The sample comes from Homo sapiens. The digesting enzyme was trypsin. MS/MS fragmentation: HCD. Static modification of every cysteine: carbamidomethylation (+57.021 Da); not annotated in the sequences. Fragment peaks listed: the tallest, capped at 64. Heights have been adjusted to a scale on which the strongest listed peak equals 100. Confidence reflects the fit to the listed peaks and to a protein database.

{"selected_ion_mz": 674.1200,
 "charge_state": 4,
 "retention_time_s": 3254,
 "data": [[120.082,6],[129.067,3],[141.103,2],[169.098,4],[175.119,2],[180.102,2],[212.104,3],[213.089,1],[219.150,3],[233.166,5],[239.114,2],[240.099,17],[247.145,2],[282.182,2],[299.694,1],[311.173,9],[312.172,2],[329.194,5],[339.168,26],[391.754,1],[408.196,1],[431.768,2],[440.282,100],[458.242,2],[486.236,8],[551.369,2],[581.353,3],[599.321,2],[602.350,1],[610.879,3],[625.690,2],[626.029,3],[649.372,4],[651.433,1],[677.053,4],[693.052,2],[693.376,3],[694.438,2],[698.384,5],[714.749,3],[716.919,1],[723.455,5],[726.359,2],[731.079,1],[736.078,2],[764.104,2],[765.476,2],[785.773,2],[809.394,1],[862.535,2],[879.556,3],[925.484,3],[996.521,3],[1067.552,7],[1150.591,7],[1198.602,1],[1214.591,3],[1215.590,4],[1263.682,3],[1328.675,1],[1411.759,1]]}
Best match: QQVFIMAATN(deam)RPDIIDPAILRPGR, low; alternatively Q(deam)QVFIMAATNRPDIIDPAILRPGR, very low; alternatively QQVFIMAATNRPDIIDPAILRPGR via the M+1 peak, very low
Species: Homo sapiens
Ions assigned (first sequence):
- F immonium, 120.082
- PA-CO internal, 141.103
- PA internal, 169.098
- y1, 175.119
- PD internal, 213.089
- VF-CO internal, 219.150
- b2-H2O, 239.114
- b2-NH3, 240.099
- VF internal, 247.145
- PAI internal, 282.182
- y5(2+), 299.694
- y3, 329.194
- b3-NH3, 339.168
- y7(2+), 391.754
- y8-NH3(2+), 431.768
- y8(2+), 440.282
- b4-NH3, 486.236
- PAILR internal, 551.369
- y5-NH3, 581.353
- b5-NH3, 599.321
- y11(2+), 610.879
- y19(3+), 693.376
- y6-NH3, 694.438
- y13(2+), 716.919
- y20(3+), 731.079
- y7-NH3, 765.476
- y8-NH3, 862.535
- y8, 879.556